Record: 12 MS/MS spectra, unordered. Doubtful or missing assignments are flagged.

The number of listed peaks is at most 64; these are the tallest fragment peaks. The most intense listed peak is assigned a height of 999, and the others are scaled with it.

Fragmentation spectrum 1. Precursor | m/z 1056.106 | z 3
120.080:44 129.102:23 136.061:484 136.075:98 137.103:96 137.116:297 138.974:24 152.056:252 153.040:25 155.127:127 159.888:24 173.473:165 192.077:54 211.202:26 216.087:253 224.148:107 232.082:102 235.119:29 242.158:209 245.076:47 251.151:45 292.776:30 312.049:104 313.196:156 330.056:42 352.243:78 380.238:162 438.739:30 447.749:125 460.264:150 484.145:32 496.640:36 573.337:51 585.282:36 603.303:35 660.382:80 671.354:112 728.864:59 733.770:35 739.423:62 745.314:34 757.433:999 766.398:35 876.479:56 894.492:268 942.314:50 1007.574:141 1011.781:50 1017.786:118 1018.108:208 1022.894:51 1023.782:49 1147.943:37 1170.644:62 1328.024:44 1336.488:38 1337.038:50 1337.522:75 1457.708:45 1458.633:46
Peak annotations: 155.127 y(1); 242.158 y(2); 313.196 y(3); 460.264 y(4); 660.382 y(6); 757.433 y(7); 894.492 y(8); 447.749 y(8) 2+; 1007.574 y(9); 1170.644 y(10); 671.354 y(12) 2+; 728.864 y(13) 2+; 224.148 b(2); 380.238 b(4); 137.116 y(1)-H2O; 739.423 y(7)-H2O; 876.479 y(8)-H2O; 438.739 y(8)-H2O 2+; 352.243 a(4); 235.119 int HP; 245.076 int ED; 251.151 int LH; 120.080 Imm-F; 136.075 Imm-Y
Shortlist: {"K(+8)SGVSS(ph)DNEDDDDEEDGNYLHPSLFASK(+8)": 0.50, "K(+8)SGVS(ph)SDNEDDDDEEDGNYLHPSLFASK(+8)": 0.40, "K(+8)S(ph)GVSSDNEDDDDEEDGNYLHPSLFASK(+8)": 0.10}
Taxon: Homo sapiens

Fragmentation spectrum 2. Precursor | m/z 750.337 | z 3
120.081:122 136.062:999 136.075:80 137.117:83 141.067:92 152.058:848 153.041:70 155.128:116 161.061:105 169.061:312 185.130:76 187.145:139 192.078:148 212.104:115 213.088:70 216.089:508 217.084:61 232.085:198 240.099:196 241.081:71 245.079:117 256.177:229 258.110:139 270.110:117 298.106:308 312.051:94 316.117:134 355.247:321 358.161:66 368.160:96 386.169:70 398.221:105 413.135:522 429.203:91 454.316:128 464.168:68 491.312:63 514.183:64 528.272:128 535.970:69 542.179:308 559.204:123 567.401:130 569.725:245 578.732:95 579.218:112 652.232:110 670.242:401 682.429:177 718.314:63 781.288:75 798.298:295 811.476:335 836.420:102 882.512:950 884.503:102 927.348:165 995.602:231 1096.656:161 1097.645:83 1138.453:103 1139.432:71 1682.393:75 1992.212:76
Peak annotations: 155.128 y(1); 256.177 y(2); 355.247 y(3); 454.316 y(4); 567.401 y(5); 682.429 y(6); 811.476 y(7); 882.512 y(8); 995.602 y(9); 1096.656 y(10); 137.117 y(1)-H2O; 120.081 y(2)-NH3 2+; 169.061 b(2)-H3PO4; 298.106 b(3)-H3PO4; 413.135 b(4)-H3PO4; 542.179 b(5)-H3PO4; 670.242 b(6)-H3PO4; 798.298 b(7)-H3PO4; 927.348 b(8)-H3PO4; 185.130 int IA; 217.084 int ED-CO; 240.099 int EQ-H2O; 245.079 int ED; 258.110 int EQ; 316.117 int AED; 358.161 int EDL; 368.160 int EQQ-H2O; 386.169 int EQQ; 429.203 int IAED; 1097.645 y(10) iso1
Shortlist: {"(ac)-S(ph)GEDEQQEQTIAEDLVVTK(+8)": 0.99}
Mods: acetylation on the N-terminus, phosphorylation on S1 and a heavy SILAC label on K19
Chemical formula: C83[13C]6H146N21[15N]2O42P
Taxon: Homo sapiens
Residues the ladder does not order: S1-Q9

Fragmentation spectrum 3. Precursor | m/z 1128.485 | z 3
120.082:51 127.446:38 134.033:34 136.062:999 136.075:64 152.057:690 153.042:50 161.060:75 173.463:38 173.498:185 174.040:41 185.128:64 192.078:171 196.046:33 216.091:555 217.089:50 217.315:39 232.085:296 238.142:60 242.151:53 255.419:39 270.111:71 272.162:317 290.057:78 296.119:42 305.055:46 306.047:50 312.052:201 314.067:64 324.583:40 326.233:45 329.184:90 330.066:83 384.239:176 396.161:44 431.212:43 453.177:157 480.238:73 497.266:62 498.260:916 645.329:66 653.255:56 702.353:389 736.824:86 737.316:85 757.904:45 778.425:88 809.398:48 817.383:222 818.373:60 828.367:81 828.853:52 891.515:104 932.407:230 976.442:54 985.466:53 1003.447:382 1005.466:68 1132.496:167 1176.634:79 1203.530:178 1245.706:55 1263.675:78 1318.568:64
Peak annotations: 185.128 y(1); 272.162 y(2); 498.260 y(4); 645.329 y(5); 702.353 y(6); 817.383 y(7); 932.407 y(8); 1003.447 y(9); 1132.496 y(10); 1203.530 y(11); 1318.568 y(12); 736.824 y(14) 2+; 329.184 b(3); 778.425 b(7); 891.515 b(8); 1176.634 b(11); 1263.675 b(12); 480.238 y(4)-H2O; 828.367 y(17)-H3PO4 2+; 242.151 int QL; 270.111 int PGD; 120.082 Imm-F; 737.316 y(14) 2+ iso1; 818.373 y(7) iso1
Shortlist: {"SQLQALHIGLDSSS(ph)IGS(ph)GPGDAEADDGFPESR(+10)": 0.35, "SQLQALHIGLDSS(ph)SIGS(ph)GPGDAEADDGFPESR(+10)": 0.25, "SQLQALHIGLDSS(ph)S(ph)IGSGPGDAEADDGFPESR(+10)": 0.15, "SQLQALHIGLDS(ph)SSIGS(ph)GPGDAEADDGFPESR(+10)": 0.10}
Taxon: Homo sapiens

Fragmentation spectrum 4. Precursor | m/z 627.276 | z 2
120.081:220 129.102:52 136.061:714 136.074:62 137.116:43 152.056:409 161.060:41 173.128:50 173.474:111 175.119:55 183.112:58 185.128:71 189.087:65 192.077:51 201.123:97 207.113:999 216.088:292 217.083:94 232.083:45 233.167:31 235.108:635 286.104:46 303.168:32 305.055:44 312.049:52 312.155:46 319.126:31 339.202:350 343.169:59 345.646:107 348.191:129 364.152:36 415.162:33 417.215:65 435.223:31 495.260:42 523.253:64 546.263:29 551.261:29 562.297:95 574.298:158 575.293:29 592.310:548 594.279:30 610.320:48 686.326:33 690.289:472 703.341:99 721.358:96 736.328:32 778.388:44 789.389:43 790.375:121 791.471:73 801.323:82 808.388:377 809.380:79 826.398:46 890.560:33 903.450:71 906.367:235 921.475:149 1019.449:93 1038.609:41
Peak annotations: 185.128 y(1); 339.202 y(3); 690.289 y(6); 345.646 y(6) 2+; 906.367 y(8); 1019.449 y(9); 235.108 b(2); 348.191 b(3); 435.223 b(4); 495.260 y(5)-H3PO4; 592.310 y(6)-H3PO4; 721.358 y(7)-H3PO4; 801.323 y(7)-H2O; 808.388 y(8)-H3PO4; 921.475 y(9)-H3PO4; 417.215 b(4)-H2O; 546.263 b(5)-H2O; 207.113 a(2); 173.128 int LS-CO; 183.112 int LS-H2O; 189.087 int SE-CO; 201.123 int LS; 217.083 int SE; 120.081 Imm-F; 809.380 y(8)-H3PO4 iso1
Shortlist: {"SFLSEPSS(ph)PGR(+10)": 0.85, "SFLSEPS(ph)SPGR(+10)": 0.15}
Mods: phosphorylation on S8 and a heavy SILAC label on R11
Chemical formula: C44[13C]6H79N10[15N]4O21P
Taxon: Homo sapiens
Residues the ladder does not order: S1-F2, P6-S8, P9-G10

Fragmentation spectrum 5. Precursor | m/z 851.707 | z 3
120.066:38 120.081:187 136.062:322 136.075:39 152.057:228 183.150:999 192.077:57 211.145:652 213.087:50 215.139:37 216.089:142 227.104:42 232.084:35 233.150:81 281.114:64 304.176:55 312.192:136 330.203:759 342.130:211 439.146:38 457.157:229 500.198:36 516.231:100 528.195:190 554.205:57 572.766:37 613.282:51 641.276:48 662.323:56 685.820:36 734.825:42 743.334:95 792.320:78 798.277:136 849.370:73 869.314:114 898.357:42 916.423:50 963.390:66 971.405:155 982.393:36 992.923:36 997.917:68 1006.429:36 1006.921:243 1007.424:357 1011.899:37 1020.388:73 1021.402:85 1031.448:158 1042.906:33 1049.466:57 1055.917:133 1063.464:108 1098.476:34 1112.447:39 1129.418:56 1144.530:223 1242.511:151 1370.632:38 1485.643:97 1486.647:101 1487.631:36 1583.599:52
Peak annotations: 120.066 y(1); 233.150 y(2); 330.203 y(3); 304.176 b(2); 662.323 b(6); 1129.418 b(11); 1242.511 b(12); 734.825 b(14) 2+; 1583.599 b(15); 792.320 b(15) 2+; 898.357 b(17) 2+; 1020.388 b(19) 2+; 1055.917 b(20) 2+; 1112.447 b(21) 2+; 215.139 y(2)-H2O; 312.192 y(3)-H2O; 916.423 b(10)-H3PO4; 1031.448 b(11)-H3PO4; 516.231 b(11)-H3PO4 2+; 1144.530 b(12)-H3PO4; 572.766 b(12)-H3PO4 2+; 1370.632 b(14)-H3PO4; 685.820 b(14)-H3PO4 2+; 1485.643 b(15)-H3PO4; 743.334 b(15)-H3PO4 2+; 849.370 b(17)-H3PO4 2+; 971.405 b(19)-H3PO4 2+; 1011.899 b(19)-NH3 2+; 1006.921 b(20)-H3PO4 2+; 1063.464 b(21)-H3PO4 2+; 183.150 int LP-CO; 211.145 int LP; 213.087 int DP; 227.104 int PE; 342.130 int PED; 457.157 int EDPD; 528.195 int PDEDA; 554.205 int PEDPD; 641.276 int PDEDAI; 1007.424 b(20)-H3PO4 2+ iso1; 1486.647 b(15)-H3PO4 iso1; 1487.631 b(15)-H3PO4 iso2
Shortlist: {"HR(+10)ATGEGGAS(ph)DLPEDPDEDAIPIT": 0.99}
Mods: a heavy SILAC label on R2 and phosphorylation on S10
Chemical formula: C96[13C]6H160N25[15N]4O45P
Taxon: Homo sapiens
Residues the ladder does not order: H1-R2, A3-E6, G7-D11, P13-E14, P16-D17, E18-D19

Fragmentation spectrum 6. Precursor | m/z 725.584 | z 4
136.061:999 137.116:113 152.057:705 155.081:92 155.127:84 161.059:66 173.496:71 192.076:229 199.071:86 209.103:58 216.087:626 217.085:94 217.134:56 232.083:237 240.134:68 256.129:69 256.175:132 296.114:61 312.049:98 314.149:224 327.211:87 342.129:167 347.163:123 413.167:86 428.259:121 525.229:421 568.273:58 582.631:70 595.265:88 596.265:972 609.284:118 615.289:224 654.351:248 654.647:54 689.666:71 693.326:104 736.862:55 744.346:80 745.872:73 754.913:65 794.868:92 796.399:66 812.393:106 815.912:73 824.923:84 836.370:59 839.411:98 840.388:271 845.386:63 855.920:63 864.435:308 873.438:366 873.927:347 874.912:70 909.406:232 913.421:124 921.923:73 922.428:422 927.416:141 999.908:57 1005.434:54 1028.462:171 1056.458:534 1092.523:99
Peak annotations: 155.127 y(1); 256.175 y(2); 327.211 y(3); 428.259 y(4); 654.351 y(6); 1005.434 y(9); 744.346 y(13) 2+; 794.868 y(14) 2+; 845.386 y(15) 2+; 922.428 y(17) 2+; 615.289 y(17) 3+; 525.229 b(5); 596.265 b(6); 693.326 b(7); 347.163 b(7) 2+; 840.388 b(8); 927.416 b(9); 1056.458 b(10); 137.116 y(1)-H2O; 745.872 y(14)-H3PO4 2+; 796.399 y(15)-H3PO4 2+; 824.923 y(16)-H3PO4 2+; 873.438 y(17)-H3PO4 2+; 913.421 y(17)-H2O 2+; 909.406 b(9)-H2O; 568.273 a(6); 812.393 a(8); 1028.462 a(10); 155.081 int PG; 199.071 int SE-H2O; 217.085 int SE; 256.129 int PGT; 873.927 y(17)-H3PO4 2+ iso1
Shortlist: {"R(+10)GEGDAPFSEPGTTSTQR(+10)PSS(ph)PETATK(+8)": 0.75, "R(+10)GEGDAPFSEPGTTSTQR(+10)PS(ph)SPETATK(+8)": 0.15, "R(+10)GEGDAPFSEPGTTS(ph)TQR(+10)PSSPETATK(+8)": 0.05}
Taxon: Homo sapiens

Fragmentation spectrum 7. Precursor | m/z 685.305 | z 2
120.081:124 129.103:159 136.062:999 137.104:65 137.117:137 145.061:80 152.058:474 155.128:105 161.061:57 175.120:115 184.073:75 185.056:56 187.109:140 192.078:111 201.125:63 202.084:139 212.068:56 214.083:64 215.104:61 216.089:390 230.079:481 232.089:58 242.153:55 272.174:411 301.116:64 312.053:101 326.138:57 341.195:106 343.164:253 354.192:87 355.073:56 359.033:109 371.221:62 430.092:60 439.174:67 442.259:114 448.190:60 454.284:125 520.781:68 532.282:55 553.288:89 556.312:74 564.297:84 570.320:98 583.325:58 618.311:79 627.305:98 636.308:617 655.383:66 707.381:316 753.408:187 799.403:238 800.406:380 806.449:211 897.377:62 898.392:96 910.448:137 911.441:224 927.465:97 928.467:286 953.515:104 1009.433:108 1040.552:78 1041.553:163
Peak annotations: 155.128 y(1); 145.061 b(2); 232.089 b(3); 137.117 y(1)-H2O; 371.221 y(3)-H3PO4; 442.259 y(4)-H3PO4; 570.320 y(5)-H3PO4; 707.381 y(6)-H3PO4; 354.192 y(6)-H3PO4 2+; 806.449 y(7)-H3PO4; 953.515 y(8)-H3PO4; 1040.552 y(9)-H3PO4; 520.781 y(9)-H3PO4 2+; 564.297 y(10)-H3PO4 2+; 214.083 b(3)-H2O; 301.116 b(4)-H2O; 448.190 b(5)-H2O; 636.308 prec-H3PO4 2+; 120.081 Imm-F
Shortlist: {"SGSSFVHQAS(ph)FK(+8)": 0.99}
Mods: phosphorylation on S10 and a heavy SILAC label on K12
Chemical formula: C51[13C]6H85N14[15N]2O21P
Taxon: Homo sapiens
Residues the ladder does not order: S1-G2, S4-F11

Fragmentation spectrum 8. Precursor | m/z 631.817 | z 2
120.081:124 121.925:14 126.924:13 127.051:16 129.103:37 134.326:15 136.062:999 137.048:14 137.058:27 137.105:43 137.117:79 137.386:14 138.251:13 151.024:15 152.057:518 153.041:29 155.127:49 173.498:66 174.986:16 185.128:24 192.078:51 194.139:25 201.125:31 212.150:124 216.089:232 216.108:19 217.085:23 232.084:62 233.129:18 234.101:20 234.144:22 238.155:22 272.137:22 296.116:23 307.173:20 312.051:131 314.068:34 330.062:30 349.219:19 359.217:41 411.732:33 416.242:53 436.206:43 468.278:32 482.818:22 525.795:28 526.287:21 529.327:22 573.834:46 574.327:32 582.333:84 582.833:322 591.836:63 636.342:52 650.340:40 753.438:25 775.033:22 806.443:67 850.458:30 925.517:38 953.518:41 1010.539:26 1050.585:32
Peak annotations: 155.127 y(1); 212.150 y(2); 359.217 y(3); 416.242 y(4); 529.327 y(5); 238.155 b(2); 137.117 y(1)-H2O; 194.139 y(2)-H2O; 307.173 b(3)-H3PO4; 636.342 b(6)-H3PO4; 806.443 b(8)-H3PO4; 953.518 b(9)-H3PO4; 1010.539 b(10)-H3PO4; 582.833 prec-H3PO4 2+; 120.081 Imm-F
Shortlist: {"R(+10)AS(ph)LSEIGFGK(+8)": 0.55, "R(+10)ASLS(ph)EIGFGK(+8)": 0.40}
Taxon: Homo sapiens

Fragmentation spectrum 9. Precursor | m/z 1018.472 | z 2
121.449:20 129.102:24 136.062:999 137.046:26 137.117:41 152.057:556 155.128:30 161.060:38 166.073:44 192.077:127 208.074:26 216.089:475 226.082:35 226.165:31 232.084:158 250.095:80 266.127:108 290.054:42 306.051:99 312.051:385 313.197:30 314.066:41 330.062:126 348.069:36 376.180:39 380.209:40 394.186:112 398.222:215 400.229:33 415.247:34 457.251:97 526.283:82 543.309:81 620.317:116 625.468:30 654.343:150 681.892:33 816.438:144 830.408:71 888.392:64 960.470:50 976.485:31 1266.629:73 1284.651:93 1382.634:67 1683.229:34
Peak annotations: 155.128 y(1); 226.165 y(2); 313.197 y(3); 400.229 y(4); 457.251 y(5); 620.317 y(6); 816.438 y(8); 1382.634 y(13); 888.392 y(16) 2+; 398.222 b(3); 526.283 b(4); 654.343 b(5); 137.117 y(1)-H2O; 1284.651 y(13)-H3PO4; 380.209 b(3)-H2O; 394.186 int HQQ
Shortlist: {"FIHQQPQSSS(ph)PVYGSSAK(+8)": 0.65, "FIHQQPQSS(ph)SPVYGSSAK(+8)": 0.20, "FIHQQPQS(ph)SSPVYGSSAK(+8)": 0.15}
Taxon: Homo sapiens

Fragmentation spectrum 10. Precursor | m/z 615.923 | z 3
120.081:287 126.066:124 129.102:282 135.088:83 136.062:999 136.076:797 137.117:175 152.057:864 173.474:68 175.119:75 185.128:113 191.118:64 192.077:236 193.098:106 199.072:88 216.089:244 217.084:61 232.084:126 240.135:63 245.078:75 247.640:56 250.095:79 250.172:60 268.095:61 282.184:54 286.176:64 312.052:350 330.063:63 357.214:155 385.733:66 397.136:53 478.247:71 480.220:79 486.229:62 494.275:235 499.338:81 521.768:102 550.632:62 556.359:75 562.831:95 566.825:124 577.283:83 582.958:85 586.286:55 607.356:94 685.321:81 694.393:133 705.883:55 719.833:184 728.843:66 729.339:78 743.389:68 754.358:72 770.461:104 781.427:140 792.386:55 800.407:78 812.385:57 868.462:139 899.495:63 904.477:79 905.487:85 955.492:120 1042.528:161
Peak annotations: 185.128 y(1); 286.176 y(2); 357.214 y(3); 494.275 y(4); 247.640 y(4) 2+; 607.356 y(5); 694.393 y(6); 781.427 y(7); 868.462 y(8); 955.492 y(9); 478.247 y(9) 2+; 1042.528 y(10); 521.768 y(10) 2+; 586.286 y(11) 2+; 577.283 y(11)-H2O 2+; 685.321 y(13)-H3PO4 2+; 728.843 y(14)-H3PO4 2+; 136.076 Imm-Y; 729.339 y(14)-H3PO4 2+ iso1
Shortlist: {"AGYST(ph)DESSSSSLHATR(+10)": 0.60, "AGYS(ph)TDESSSSSLHATR(+10)": 0.35}
Taxon: Homo sapiens

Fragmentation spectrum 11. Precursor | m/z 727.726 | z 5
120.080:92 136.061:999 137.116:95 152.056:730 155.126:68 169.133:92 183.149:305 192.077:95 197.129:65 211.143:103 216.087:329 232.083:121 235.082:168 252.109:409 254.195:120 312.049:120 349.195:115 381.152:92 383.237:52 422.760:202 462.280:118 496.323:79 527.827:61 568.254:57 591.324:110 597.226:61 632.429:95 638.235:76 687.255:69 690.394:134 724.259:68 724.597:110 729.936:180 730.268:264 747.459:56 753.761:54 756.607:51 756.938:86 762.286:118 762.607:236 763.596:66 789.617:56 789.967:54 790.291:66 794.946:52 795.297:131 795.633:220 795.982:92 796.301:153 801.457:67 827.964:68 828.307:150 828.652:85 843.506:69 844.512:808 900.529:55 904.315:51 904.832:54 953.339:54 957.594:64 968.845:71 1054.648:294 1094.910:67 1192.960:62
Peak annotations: 155.126 y(1); 254.195 y(2); 383.237 y(3); 496.323 y(4); 632.429 y(5); 747.459 y(6); 844.512 y(7); 422.760 y(7) 2+; 957.594 y(8); 1054.648 y(9); 527.827 y(9) 2+; 252.109 b(2); 381.152 b(3); 597.226 b(5); 794.946 b(22) 3+; 827.964 b(23) 3+; 137.116 y(1)-H2O; 235.082 b(2)-NH3; 638.235 b(13)-H3PO4 2+; 349.195 int PDK(+8); 462.280 int LPDK(+8); 591.324 int PDK(+8)IE; 690.394 int PDK(+8)IEV; 120.080 Imm-F; 828.307 b(23) 3+ iso1; 828.652 b(23) 3+ iso2
Shortlist: {"NHETDGGS(ph)AHGDDDDDGPHFEPVVPLPDK(+8)IEVK(+8)": 0.90, "NHET(ph)DGGSAHGDDDDDGPHFEPVVPLPDK(+8)IEVK(+8)": 0.10}
Mods: phosphorylation on S8, a heavy SILAC label on K29 and a heavy SILAC label on K33
Chemical formula: C139[13C]12H225N38[15N]4O60P
Taxon: Homo sapiens
Residues the ladder does not order: N1-H2, T4-D5, G6-P22

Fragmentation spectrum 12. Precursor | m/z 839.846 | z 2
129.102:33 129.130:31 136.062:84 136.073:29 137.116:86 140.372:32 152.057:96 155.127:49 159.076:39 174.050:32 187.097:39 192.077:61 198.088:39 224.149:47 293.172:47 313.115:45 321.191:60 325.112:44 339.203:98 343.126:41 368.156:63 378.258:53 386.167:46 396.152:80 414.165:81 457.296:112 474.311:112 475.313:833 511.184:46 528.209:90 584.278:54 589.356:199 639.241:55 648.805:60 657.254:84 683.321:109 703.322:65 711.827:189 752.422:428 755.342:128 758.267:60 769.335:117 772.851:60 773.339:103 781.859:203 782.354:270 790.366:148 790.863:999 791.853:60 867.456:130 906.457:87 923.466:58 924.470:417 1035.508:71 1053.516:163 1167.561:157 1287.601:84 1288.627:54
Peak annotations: 155.127 y(1); 378.258 y(3); 475.313 y(4); 589.356 y(5); 752.422 y(6); 867.456 y(7); 924.470 y(8); 1053.516 y(9); 1167.561 y(10); 584.278 y(10) 2+; 648.805 y(11) 2+; 159.076 b(2); 137.116 y(1)-H2O; 457.296 y(4)-H2O; 906.457 y(8)-H2O; 1035.508 y(9)-H2O; 683.321 y(12)-H3PO4 2+; 711.827 y(13)-H3PO4 2+; 755.342 y(14)-H3PO4 2+; 198.088 b(3)-H2O; 414.165 b(5)-H3PO4; 528.209 b(6)-H3PO4; 657.254 b(7)-H3PO4; 790.863 prec-H3PO4 2+; 321.191 int PGR(+10)
Shortlist: {"ASGS(ph)ENEGDYNPGR(+10)K(+8)": 0.99}
Mods: phosphorylation on S4, a heavy SILAC label on R14 and a heavy SILAC label on K15
Chemical formula: C51[13C]12H98N15[15N]6O30P
Taxon: Homo sapiens
Residues the ladder does not order: A1-S2, G3-S4, G13-R14

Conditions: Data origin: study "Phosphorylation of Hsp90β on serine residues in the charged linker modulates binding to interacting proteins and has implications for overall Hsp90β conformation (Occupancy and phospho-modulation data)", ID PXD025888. Biological source: Homo sapiens. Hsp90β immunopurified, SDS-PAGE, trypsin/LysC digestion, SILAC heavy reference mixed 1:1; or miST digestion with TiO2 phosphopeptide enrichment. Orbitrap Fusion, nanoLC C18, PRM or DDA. MS instrument: Orbitrap Fusion.